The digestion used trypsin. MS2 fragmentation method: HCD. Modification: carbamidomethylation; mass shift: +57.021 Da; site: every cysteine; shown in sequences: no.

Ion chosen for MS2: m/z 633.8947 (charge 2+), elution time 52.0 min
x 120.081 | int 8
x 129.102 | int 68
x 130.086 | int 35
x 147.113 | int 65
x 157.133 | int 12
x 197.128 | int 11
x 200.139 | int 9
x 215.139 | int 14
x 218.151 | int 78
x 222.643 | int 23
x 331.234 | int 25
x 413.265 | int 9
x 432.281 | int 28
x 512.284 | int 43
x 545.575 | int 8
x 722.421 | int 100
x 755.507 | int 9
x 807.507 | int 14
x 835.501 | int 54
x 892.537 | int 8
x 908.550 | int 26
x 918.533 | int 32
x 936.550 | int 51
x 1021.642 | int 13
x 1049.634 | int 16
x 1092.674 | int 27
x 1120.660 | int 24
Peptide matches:
* (+27.99)-RVVEPLITLAK | moderate
Neutral mass: 1265.775 Da
Labelled peaks: {"y1-H2O+": 129.102, "y1-NH3+": 130.086, "y1+": 147.113, "internal-IT-H2O": 197.128, "y2-H2O+": 200.139, "internal-IT": 215.139, "y2+": 218.151, "y3+": 331.234, "y4+": 432.281, "b4+": 512.284, "b6+": 722.421, "y7+": 755.507, "a7+": 807.507, "b7+": 835.501, "b8-H2O+": 918.533, "b8+": 936.550, "a9+": 1021.642, "b9+": 1049.634, "a10+": 1092.674, "b10+": 1120.660}